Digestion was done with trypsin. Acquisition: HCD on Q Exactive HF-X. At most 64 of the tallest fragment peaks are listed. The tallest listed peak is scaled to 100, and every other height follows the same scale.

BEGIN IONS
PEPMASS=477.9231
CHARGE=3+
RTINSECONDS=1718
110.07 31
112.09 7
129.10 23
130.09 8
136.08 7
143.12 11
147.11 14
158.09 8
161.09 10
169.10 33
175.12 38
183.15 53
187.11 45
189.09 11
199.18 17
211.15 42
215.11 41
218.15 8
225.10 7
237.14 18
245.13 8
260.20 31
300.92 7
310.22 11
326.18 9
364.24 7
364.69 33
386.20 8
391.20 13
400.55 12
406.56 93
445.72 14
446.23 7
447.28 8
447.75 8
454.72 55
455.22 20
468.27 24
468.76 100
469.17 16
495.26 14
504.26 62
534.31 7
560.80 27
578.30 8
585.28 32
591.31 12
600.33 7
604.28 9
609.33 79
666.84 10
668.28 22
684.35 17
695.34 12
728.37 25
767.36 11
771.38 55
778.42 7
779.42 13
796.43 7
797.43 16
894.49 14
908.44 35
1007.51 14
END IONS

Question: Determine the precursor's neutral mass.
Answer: 1430.747 Da; that is (m/z − 1.00728) times 3.

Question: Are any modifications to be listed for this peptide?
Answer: Negative.

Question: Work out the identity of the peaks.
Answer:
imm. H 110.07
imm. R-NH3 112.09
y(1)-NH3+ 158.09
y(1)+ 175.12
internal PI-CO 183.15
a(2)+ 187.11
internal PI 211.15
b(2)+ 215.11
internal HS 225.10
internal VH 237.14
internal PIV 310.22
internal DPI 326.18
y(7)++ 386.20
y(3)+ 391.20
y(11)+++ 406.56
y(8)-H2O++ 445.72
y(8)++ 454.72
y(9)-H2O++ 495.26
y(9)++ 504.26
internal PIVHS 534.31
y(10)++ 560.80
y(5)+ 585.28
y(11)-H2O++ 600.33
y(11)++ 609.33
y(12)++ 666.84
y(6)+ 684.35
y(7)+ 771.38
y(8)+ 908.44
y(9)+ 1007.51

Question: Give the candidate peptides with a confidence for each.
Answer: VDPIVHSVGHSER
Est. probability: 0.99